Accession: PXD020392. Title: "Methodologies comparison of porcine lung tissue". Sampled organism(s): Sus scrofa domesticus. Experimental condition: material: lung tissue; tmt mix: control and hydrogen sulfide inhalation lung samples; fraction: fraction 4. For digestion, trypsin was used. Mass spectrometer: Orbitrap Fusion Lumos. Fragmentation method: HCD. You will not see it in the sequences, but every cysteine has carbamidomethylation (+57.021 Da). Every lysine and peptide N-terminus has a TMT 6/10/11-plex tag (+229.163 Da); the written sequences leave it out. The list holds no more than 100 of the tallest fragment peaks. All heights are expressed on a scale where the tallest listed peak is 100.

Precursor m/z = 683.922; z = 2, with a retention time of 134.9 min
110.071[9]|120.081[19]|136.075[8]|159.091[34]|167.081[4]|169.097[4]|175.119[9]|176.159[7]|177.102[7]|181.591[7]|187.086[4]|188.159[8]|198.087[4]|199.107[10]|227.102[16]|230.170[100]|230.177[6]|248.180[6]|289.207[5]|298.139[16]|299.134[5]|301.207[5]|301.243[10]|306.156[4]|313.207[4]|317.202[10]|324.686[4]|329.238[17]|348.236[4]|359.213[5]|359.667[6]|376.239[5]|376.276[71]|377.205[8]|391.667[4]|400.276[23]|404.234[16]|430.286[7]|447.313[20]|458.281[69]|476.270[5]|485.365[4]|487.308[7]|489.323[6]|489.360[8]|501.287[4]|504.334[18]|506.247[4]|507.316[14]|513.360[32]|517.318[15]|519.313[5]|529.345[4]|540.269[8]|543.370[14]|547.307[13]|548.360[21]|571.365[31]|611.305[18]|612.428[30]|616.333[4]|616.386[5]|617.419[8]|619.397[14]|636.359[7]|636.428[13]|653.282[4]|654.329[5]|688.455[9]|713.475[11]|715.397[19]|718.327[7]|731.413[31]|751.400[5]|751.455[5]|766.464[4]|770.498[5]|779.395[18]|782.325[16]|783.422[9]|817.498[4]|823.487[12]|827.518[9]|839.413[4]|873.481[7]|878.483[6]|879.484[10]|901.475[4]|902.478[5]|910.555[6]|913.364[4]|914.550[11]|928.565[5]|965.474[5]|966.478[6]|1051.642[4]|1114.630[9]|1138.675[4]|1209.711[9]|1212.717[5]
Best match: SSLVDFIK [secure, 99%]
Matched intensity: 28%
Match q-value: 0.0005
Order not shown by the fragments: none
Assigned peaks: imm(F) (120.08), intact tag (230.17), a1 (289.21), b1 (317.20), a2 (376.24), y1 (376.28), b2 (404.23), a3 (489.32), y2 (489.36), b3 (517.32), b4 (616.39), y3-NH3 (619.40), y3 (636.43), b5 (731.41), y4 (751.46), b6 (878.48)
Looks chimeric with: VAIVTGGTEGIGFATAK (3+), giving b2 (400.28), y2 (447.31), b3 (513.36), y3 (548.36), b4 (612.43), b5 (713.48), y5 (766.46), b6 (770.50), y6 (823.49), b7 (827.52), b8 (928.57), b10 (1114.63)